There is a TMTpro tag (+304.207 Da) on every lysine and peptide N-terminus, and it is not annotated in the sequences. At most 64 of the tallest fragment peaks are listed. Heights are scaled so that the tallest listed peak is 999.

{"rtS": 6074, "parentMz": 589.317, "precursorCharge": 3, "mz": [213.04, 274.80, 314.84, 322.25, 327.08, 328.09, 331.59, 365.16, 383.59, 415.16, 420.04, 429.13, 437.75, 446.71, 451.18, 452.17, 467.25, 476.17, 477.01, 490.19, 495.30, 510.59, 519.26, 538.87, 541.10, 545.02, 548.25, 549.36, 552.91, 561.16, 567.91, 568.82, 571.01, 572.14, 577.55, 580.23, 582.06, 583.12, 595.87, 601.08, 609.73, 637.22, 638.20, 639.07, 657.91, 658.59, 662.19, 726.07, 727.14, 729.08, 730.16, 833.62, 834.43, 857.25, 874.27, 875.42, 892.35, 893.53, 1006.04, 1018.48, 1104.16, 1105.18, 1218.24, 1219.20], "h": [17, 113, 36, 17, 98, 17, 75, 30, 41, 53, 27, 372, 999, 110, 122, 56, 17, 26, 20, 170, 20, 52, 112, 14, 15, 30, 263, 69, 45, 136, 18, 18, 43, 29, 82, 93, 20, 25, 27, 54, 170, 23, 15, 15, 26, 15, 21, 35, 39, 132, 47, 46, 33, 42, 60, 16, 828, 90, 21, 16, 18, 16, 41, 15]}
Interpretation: NYFYPDNPK
Probability: 99%
Could also be: n/a
Calculated monoisotopic mass: 1764.9332 Da
Matched intensity: 63%
Observed mass: 1764.929 Da
Order taken from the database: N1-Y2, P5-D6
Fragment matches: 451.18 (y1), 548.25 (y2), 274.80 (y2(2+)), 662.19 (y3), 331.59 (y3(2+)), 437.75 (y5(2+)), 519.26 (y6(2+)), 582.06 (b2), 892.35 (b4), 446.71 (b4(2+)), 609.73 (b7(2+)), 429.13 (y5-H2O(2+) or y5-NH3(2+)), 549.36 (y2+i), 893.53 (b4+i)

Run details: Organism(s): Bacillus phage SPO1. Sample details: material: phage-infected cell lysate; extract: soluble protein after heat treatment (PISA); multiplexed conditions: buffer control, 3′3′-cGAMP 200 µM, 3′3′-cGG 200 µM; heat gradient 48–58 °C. Protein cleavage by trypsin. Recorded with CID fragmentation (instrument: Orbitrap Eclipse). Expect fragment mass errors of up to 0.5 m/z.